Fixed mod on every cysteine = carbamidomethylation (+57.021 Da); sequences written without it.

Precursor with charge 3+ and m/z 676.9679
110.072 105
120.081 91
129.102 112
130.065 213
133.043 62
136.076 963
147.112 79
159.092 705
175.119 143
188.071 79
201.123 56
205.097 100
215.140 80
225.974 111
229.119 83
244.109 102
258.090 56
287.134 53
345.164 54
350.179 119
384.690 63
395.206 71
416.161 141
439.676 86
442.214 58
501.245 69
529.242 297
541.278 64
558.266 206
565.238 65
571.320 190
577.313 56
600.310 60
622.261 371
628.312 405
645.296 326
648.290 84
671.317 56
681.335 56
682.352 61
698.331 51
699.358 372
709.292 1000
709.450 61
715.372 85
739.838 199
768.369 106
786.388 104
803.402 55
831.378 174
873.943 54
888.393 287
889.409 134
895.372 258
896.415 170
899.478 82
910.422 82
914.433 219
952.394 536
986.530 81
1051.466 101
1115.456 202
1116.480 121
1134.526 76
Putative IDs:
1. SPCALVASQYGWSGNM(ox)ER (confidence 98%)
Elemental formula: C85H129N25O29S2 | Calculated mass: 2027.8829 Da | Mass error: -0.5 ppm | Intensity explained: 70% | Order not shown by the fragments: S1-A4, N15-E17
Fragment annotation: y1 +R 175.119, y4 +NM(ox)E 565.238, y5 +G 622.261, y6 +S 709.292, y7 +W 895.372, y8 +G 952.394, y9 +Y 1115.456, b4 416.161, b5 +L 529.242, b6 +V 628.312, b7 +A 699.358, b8 +S 786.388, b9 +Q 914.433, b11 +YG 1134.526, y2-NH3 287.134, y5-CH4SO 558.266, y6-CH4SO 645.296, y7-CH4SO 831.378, y7-NH3^2+ 439.676, y8-CH4SO 888.393, b7-H2O 681.335, b8-H2O 768.369, a5 501.245, int. GW 244.109, int. PC 258.090, int. PCAL 442.214, int. PCALV 541.278, immonium C(cam) 133.043, immonium Y 136.076, immonium W 159.092

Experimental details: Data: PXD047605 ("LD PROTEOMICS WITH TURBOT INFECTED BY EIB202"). organism=Scophthalmus maximus. Experimental condition: material: liver lipid droplets; time: 48 hours post-injection; treatment: PBS injection (control). Peptides were generated by digestion with trypsin. MS/MS on Q Exactive HF, fragmentation by HCD.